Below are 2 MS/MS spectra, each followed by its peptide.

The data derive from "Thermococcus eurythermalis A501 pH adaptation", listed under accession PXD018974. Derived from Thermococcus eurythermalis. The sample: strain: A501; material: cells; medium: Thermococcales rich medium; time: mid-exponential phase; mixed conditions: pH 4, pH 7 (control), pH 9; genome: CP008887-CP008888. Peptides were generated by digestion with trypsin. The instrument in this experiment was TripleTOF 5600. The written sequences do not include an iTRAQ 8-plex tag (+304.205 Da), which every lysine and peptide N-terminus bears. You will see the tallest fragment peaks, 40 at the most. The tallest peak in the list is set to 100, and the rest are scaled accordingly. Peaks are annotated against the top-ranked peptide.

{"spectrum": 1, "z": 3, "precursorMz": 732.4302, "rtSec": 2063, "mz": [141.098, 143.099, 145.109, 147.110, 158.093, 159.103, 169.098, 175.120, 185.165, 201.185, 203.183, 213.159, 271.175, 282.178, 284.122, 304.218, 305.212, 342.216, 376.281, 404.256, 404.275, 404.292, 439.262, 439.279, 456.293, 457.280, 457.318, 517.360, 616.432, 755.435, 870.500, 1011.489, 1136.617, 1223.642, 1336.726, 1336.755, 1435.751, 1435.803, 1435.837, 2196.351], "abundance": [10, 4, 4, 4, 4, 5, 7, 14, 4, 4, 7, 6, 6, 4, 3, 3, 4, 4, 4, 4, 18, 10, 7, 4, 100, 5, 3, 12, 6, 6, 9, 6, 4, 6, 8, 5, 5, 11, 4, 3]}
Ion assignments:
- internal-PA-CO, 141.098
- y1-NH3+, 158.093
- internal-PA, 169.098
- y1+, 175.120
- internal-IV-CO, 185.165
- internal-IV, 213.159
- y2-NH3+, 271.175
- internal-PAL, 282.178
- internal-PDA, 284.122
- cleaved tag, 305.212
- y3-NH3+, 342.216
- a1+, 376.281
- b1+, 404.275
- y4-NH3+, 439.262
- y4+, 456.293
- b2+, 517.360
- b3+, 616.432
- y7+, 755.435
Interpretation: VIVIGATNRPDAIDPALR
Assignment confidence: strong
Runners-up: none
PTMs: only the fixed ones; From protein: ATPase AAA (TEU_11275, A0A097QWM7); Residues whose order the peaks leave open: I4-D11, A12-D14, P15-L17

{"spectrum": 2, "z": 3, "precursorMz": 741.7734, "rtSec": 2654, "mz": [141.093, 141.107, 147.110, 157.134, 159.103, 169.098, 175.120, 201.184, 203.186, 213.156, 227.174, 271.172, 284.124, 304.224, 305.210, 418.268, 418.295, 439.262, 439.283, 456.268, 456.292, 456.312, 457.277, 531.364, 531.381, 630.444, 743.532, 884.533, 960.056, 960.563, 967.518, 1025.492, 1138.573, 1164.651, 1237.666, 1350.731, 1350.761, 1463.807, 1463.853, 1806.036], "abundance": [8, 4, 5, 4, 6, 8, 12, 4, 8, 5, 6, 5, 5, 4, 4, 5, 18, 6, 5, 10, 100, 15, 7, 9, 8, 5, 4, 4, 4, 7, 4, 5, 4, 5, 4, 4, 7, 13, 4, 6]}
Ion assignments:
- internal-PA, 169.098
- y1+, 175.120
- internal-IV, 213.156
- y2-NH3+, 271.172
- internal-PDA, 284.124
- cleaved tag, 305.210
- b1+, 418.295
- y4-NH3+, 439.262
- y4+, 456.292
- b2+, 531.381
- b3+, 630.444
- b4+, 743.532
- b14++, 884.533
- b16-NH3++, 960.056
- b16-NH3++ M+1, 960.563
- y9+, 967.518
- y11+, 1237.666
- y17+, 1806.036
Interpretation: IIVIAATNRPDAIDPALR
Assignment confidence: strong
Runners-up: none
PTMs: only the fixed ones; From protein: ATPase AAA (TEU_09975, A0A097QW08); Residues whose order the peaks leave open: A5-T7, N8-R9, P10-D14, P15-L17